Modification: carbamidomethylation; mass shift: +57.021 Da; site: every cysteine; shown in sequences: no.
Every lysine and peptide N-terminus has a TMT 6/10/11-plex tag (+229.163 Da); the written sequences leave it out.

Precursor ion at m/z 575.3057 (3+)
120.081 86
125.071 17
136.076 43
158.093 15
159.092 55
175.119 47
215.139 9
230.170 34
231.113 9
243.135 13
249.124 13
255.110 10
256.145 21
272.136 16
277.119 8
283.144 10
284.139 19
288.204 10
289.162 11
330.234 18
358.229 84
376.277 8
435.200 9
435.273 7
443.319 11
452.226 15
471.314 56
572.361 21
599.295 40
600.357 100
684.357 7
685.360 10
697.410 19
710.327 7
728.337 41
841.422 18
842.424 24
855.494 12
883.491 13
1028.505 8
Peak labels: y1 175.119; y2 289.162; y3 452.226; y4 599.295; y5 728.337; y6 841.422; b1 358.229; b2 471.314; b3 600.357; b4 697.410; b5 883.491; y1-NH3 158.093; y2-NH3 272.136; y3-NH3 435.200; y5-H2O 710.327; a1 330.234; a2 443.319; a3 572.361; a5 855.494; int. IE-CO 215.139; int. IE 243.135; int. EF-CO 249.124; int. PW-CO 256.145; int. EF 277.119; int. PW 284.139; imm. F 120.081; imm. Y 136.076; imm. W 159.092; cleaved tag 230.170
Possible identities: {"QIEPWLEFYNR": "very strong"}
PTMs: only the fixed ones | Explained intensity: 88% | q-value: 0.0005 | Protein match: Ribonuclease Z, mitochondrial (RNaseZ, Q8MKW7) | Protein positions: 554-564 | Species: Drosophila melanogaster

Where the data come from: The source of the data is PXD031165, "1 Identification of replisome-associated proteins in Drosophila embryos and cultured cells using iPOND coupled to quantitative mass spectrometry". The analysed material came from Drosophila melanogaster. The proteins underwent trypsin digestion. Fragmentation was carried out by HCD.